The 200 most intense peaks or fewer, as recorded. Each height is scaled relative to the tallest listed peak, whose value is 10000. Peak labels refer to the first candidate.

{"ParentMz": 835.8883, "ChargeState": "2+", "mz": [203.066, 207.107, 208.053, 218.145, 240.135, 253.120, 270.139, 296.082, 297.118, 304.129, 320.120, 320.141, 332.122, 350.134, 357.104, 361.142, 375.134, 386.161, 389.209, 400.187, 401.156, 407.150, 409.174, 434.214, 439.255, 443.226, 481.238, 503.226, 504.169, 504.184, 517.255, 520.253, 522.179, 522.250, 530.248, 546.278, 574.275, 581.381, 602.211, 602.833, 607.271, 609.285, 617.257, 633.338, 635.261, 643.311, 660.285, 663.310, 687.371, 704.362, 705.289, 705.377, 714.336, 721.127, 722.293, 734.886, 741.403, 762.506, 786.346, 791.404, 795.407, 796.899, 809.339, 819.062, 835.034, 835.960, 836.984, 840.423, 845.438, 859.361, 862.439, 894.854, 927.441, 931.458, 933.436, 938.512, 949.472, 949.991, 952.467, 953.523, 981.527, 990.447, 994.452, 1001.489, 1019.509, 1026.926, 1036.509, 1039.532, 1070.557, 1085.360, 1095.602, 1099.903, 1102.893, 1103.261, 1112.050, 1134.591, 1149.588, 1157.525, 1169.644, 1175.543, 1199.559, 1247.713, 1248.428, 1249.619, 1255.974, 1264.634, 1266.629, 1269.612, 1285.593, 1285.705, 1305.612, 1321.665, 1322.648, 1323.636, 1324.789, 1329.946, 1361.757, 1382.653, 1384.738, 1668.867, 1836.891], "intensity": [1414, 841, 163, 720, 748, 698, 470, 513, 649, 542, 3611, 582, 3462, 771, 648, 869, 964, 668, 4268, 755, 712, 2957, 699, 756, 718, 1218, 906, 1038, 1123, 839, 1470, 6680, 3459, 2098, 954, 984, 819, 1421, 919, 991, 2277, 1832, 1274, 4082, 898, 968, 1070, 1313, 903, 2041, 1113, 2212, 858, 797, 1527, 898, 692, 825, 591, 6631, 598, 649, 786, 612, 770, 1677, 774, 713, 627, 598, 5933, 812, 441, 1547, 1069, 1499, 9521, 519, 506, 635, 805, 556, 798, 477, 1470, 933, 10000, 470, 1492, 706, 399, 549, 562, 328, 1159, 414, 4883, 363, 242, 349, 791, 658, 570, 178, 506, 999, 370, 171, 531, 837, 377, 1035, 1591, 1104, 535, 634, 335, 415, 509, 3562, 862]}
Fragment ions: y2 +AK (218.145), y4 +GN (389.209), y5 +M (520.253), y6 +I (633.338), y7 +A (704.362), y8 +S (791.404), y9 +A (862.439), y10 +S (949.472), y11 +S (1036.509), y12 +L (1149.588), y13 +D (1264.634), y14 +G (1321.665), b2 +DS (203.066), b3 +F (350.134), b4 +G (407.150), b5 +D (522.179), b6 +L (635.261), b7 +S (722.293), b8 +S (809.339), y5-NH3 (503.226), y10-H2O (931.458), b3-H2O (332.122), b5-H2O (504.169), b6-H2O (617.257), a6 (607.271)
Call: DSFGDLSSASAIMGNAK
Confidence in the match: 99%
Modifications: none
Chemical formula: C69H111N19O27S
Theoretical neutral mass: 1669.7618 Da
Mass error: +0.2 ppm
Explained intensity: 49%
Bond coverage: 13 of 16
Cleavage: one end was not made by the enzyme

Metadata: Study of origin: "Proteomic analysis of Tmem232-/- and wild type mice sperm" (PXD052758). Organism: Mus musculus. Recorded for this sample: material: sperm from caudal epididymis; time: 8 weeks old; multiplexed genotypes: Tmem232 knockout and wild type. The peptides come from proteins digested with trypsin. MS/MS acquired on timsTOF Pro. The peak lists were processed by MaxQuant, which moves fragments of known charge to their 1+ m/z.